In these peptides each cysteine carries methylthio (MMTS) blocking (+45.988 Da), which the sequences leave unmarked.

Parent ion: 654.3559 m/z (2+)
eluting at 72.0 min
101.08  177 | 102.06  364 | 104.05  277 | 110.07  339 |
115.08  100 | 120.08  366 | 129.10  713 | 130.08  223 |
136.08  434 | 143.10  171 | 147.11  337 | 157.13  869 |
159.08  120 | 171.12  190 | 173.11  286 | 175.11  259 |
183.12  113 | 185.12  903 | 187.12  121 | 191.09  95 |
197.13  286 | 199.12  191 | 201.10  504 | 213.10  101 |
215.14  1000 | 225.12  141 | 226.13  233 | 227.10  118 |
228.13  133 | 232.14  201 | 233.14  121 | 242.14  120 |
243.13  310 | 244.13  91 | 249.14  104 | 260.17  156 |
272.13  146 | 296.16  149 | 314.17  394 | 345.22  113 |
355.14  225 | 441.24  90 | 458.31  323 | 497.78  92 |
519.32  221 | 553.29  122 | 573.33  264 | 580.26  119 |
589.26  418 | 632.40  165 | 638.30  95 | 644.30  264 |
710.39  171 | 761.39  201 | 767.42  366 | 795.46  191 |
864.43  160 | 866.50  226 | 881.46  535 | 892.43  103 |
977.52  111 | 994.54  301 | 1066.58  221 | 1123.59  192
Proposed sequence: ALELNGHDLLGR (confidence 99%)
PTMs: none
Elemental formula: C56H94N18O18
Calculated mass: 1306.6993 Da
Precursor mass error: -1.6 ppm
Explained intensity: 32%
Cleavages seen: 9 of 11
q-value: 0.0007
Neutral mass: 1306.697 Da
Residues the ladder does not order: A1-L2, G11-R12
Peak labels: 232.14 [y2], 345.22 [y3], 458.31 [y4], 573.33 [y5], 710.39 [y6], 767.42 [y7], 881.46 [y8], 441.24 [y8^2+], 994.54 [y9], 497.78 [y9^2+], 1123.59 [y10], 314.17 [b3], 864.43 [y8-NH3], 977.52 [y9-NH3], 553.29 [y10-H2O^2+], 296.16 [b3-H2O], 157.13 [a2], 102.06 [Imm-E], 110.07 [Imm-H]

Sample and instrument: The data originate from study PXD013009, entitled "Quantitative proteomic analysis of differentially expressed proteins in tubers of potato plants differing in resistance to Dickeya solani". Organism of origin: Solanum tuberosum. Digest: trypsin. Instrument | Q Exactive.